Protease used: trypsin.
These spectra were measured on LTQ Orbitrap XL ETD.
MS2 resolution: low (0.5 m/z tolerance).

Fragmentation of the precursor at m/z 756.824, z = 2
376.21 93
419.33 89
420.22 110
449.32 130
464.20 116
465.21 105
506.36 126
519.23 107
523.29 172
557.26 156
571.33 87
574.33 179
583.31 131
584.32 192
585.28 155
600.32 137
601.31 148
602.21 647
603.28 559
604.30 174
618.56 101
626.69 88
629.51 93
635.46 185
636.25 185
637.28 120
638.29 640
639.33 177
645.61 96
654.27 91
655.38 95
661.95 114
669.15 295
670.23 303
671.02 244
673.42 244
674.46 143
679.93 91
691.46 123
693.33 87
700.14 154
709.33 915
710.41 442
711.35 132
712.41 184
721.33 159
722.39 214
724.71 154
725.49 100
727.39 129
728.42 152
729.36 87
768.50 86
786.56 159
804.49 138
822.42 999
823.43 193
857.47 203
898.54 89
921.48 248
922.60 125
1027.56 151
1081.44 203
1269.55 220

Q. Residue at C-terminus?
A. Arginine, R.

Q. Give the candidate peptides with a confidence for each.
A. TADGSC(cam)VLADM(ox)SNR
Estimated confidence: high

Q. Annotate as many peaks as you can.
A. y7+ at 822.42 | y6+ at 709.33 | y5+ at 638.29 | y6+ iso1 at 710.41 | y8+ at 921.48 | y9+ at 1081.44 | b9-H2O+ at 857.47 | y7+ iso1 at 823.43 | b6-H2O+ at 574.33 | y5+ iso1 at 639.33 | y4+ at 523.29 | b8+ at 804.49 | y8+ iso1 at 922.60 | y3+ at 376.21